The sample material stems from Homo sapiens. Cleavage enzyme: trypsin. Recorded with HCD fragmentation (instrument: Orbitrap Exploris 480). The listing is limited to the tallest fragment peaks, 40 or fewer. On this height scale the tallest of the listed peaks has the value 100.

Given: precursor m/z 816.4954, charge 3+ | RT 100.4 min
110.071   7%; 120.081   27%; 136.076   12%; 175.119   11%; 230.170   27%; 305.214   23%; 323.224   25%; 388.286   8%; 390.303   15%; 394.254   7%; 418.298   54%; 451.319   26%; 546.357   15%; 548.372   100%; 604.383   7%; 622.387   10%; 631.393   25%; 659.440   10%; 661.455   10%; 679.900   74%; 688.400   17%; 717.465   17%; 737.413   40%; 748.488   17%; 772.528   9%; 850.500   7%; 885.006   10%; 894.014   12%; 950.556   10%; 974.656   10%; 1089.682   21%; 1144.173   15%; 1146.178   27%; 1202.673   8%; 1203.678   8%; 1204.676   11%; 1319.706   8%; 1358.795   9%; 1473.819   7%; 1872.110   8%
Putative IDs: {"(tmtpro)-LQILSLRDN(deam)DLISLPK(tmtpro)": "near certain, 99%"}
Calculated monoisotopic mass: 2446.4656 Da | Error: -0.5 ppm | Bonds covered: 11 of 15 | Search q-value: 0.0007 | Protein: Ras suppressor protein 1 (RSU1, Q15404) | Position in protein: 159-174 | Order not fixed by the main ion series: S5-D8
Ions assigned:
- whole tag, 305.214
- a1, 390.303
- b1, 418.298
- y1, 451.319
- b2, 546.357
- y2, 548.372
- b8²⁺, 622.387
- b3, 659.440
- y3, 661.455
- b9²⁺, 679.900
- b10²⁺, 737.413
- y4, 748.488
- b4, 772.528
- b12²⁺, 850.500
- b13-H2O²⁺, 885.006
- b13²⁺, 894.014
- b14²⁺, 950.556
- y6, 974.656
- y7, 1089.682
- b9, 1358.795
- b10, 1473.819